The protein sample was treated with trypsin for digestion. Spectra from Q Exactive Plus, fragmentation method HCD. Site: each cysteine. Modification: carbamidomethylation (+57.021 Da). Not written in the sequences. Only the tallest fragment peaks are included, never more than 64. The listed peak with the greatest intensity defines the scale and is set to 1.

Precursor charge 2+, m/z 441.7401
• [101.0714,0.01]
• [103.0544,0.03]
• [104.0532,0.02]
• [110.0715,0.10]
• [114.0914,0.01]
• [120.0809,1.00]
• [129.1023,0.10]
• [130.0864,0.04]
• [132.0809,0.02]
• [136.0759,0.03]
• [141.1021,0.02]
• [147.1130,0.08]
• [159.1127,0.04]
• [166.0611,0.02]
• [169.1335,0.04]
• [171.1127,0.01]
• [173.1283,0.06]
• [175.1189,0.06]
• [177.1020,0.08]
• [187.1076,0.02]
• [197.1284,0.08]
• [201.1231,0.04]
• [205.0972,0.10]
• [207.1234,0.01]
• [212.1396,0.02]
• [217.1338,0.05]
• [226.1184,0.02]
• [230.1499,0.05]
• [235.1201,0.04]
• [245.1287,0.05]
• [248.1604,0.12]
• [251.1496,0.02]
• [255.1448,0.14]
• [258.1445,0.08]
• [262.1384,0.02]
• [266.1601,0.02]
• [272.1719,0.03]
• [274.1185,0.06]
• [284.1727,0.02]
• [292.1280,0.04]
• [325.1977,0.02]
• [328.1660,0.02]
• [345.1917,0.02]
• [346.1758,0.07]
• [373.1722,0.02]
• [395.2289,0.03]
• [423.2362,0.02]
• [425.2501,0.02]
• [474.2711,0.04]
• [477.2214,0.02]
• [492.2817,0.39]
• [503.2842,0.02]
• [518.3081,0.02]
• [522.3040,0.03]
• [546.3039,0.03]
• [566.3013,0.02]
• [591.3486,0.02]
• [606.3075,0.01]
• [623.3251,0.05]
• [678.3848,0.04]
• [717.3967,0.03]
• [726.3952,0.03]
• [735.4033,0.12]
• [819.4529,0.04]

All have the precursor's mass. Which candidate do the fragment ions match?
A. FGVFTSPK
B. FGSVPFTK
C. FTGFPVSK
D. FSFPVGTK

The answer is B. Matches among the b and y ions: 4 for A, 9 for B, 2 for C and 3 for D.

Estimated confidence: 0.99
Ion assignments:
- y1 +K, 147.1130
- y2 +T, 248.1604
- y3 +F, 395.2289
- y4 +P, 492.2817
- y5 +V, 591.3486
- y6 +S, 678.3848
- y7 +G, 735.4033
- b2 +FG, 205.0972
- b3 +S, 292.1280
- y1-H2O, 129.1023
- y1-NH3, 130.0864
- y2-H2O, 230.1499
- y4-H2O, 474.2711
- y7-H2O, 717.3967
- b3-H2O, 274.1185
- a2, 177.1020
- internal-SV-CO, 159.1127
- internal-VP-CO, 169.1335
- internal-SV, 187.1076
- internal-VP, 197.1284
- internal-PF-CO, 217.1338
- internal-PF, 245.1287
- internal-PFT-H2O, 328.1660
- internal-PFT, 346.1758
- imm. F, 120.0809